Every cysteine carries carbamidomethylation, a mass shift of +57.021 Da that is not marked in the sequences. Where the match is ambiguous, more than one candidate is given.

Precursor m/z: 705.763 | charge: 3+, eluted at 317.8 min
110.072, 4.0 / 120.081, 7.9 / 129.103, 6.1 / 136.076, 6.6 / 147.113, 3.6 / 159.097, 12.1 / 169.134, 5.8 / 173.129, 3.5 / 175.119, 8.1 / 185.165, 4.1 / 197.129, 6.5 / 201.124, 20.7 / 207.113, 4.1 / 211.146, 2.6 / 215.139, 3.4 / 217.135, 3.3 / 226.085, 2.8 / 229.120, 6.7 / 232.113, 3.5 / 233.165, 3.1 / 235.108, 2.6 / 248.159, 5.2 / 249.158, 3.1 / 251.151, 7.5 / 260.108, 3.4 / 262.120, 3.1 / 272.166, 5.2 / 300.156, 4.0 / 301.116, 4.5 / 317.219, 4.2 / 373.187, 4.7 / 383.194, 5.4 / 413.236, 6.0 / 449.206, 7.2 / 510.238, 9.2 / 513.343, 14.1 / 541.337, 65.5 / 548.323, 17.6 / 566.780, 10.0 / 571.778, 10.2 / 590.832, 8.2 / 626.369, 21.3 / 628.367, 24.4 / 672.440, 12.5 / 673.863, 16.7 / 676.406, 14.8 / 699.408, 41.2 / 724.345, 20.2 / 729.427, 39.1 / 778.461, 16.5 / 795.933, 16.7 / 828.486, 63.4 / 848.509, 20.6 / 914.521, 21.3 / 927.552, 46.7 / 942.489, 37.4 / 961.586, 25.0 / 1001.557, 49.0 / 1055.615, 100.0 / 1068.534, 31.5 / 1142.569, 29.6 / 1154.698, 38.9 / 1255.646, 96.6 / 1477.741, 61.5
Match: LHALLATQLVQVVSELRPK
ID confidence: 0.99
Alternative assignments: none
Modifications: none | Chemical formula: C96H167N27O26 | Share of listed intensity explained: 32% | Bond coverage: 9 of 18 | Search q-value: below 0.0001 | From protein: RNA-editing substrate-binding complex 6 protein domain-containing protein (TGRH88_065580, A0A7J6JW30) | Protein's organism: Toxoplasma gondii | Neutral mass: 2114.267 Da
Marked peaks: [(110.072, "imm H"), (129.103, "y1-H2O"), (147.113, "y1"), (251.151, "b2"), (513.343, "y4"), (729.427, "y6"), (828.486, "y7"), (848.509, "b8"), (927.552, "y8"), (961.586, "b9"), (1055.615, "y9"), (1154.698, "y10")]

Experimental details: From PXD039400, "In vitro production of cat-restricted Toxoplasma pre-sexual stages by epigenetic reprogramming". Species in the dataset: Homo sapiens and Toxoplasma gondii RH. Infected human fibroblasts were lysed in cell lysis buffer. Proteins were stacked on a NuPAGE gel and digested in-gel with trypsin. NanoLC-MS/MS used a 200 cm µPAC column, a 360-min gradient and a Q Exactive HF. Recorded for this sample: strain: RH AP2XII-1 mAID / AP2XI-2 mAID; material: infected human foreskin fibroblast cells; genotype: AP2XII-1 and AP2XI-2 conditional double knockdown (auxin-inducible degron); treatment: indole-3-acetic acid (AP2 depletion); time: 48 h; medium: DMEM with 10% fetal bovine serum. The enzyme used for digestion was trypsin. Tandem mass spectra were obtained on Q Exactive HF.